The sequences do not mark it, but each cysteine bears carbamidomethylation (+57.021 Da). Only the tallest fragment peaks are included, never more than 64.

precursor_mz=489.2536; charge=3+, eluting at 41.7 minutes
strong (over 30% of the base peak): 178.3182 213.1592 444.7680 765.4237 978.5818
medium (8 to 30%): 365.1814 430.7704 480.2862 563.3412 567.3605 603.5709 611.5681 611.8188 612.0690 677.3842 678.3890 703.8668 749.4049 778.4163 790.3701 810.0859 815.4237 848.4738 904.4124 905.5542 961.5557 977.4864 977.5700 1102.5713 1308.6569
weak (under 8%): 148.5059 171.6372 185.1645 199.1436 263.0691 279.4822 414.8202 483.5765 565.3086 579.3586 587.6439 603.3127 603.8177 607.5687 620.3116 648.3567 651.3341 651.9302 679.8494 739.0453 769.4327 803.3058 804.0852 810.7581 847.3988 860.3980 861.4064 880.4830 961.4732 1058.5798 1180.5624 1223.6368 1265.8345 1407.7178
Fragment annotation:
y4+: 579.3586
y10++: 603.3127
z4+: 563.3412
z5+: 677.3842
z9+: 1102.5713
c3+: 365.1814
c7+: 790.3701
c8+: 904.4124
c10+: 1180.5624
c11+: 1308.6569
z5+H+: 678.3890
precursor-NH3+++: 483.5765
y10++ M+1: 603.8177
ID: YPSDPNVNYIKR (confident)
Modifications: none
Theoretical neutral mass: 1464.7361 Da
Precursor mass error: +1.9 ppm
Cleavages seen: 6 of 11

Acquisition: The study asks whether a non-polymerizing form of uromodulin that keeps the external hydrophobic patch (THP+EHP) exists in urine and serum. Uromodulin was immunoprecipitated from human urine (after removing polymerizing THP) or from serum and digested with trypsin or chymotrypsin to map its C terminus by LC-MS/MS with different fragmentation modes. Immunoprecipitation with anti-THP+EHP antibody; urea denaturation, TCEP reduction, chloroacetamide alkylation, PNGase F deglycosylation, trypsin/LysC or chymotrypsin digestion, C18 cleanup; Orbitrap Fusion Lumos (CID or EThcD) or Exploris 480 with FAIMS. Conditions of this sample: organism: Homo sapiens; method: Orbitrap Fusion Lumos, trypsin digest, EThcD. The digesting enzyme was trypsin. MS2 fragmentation method: EThcD.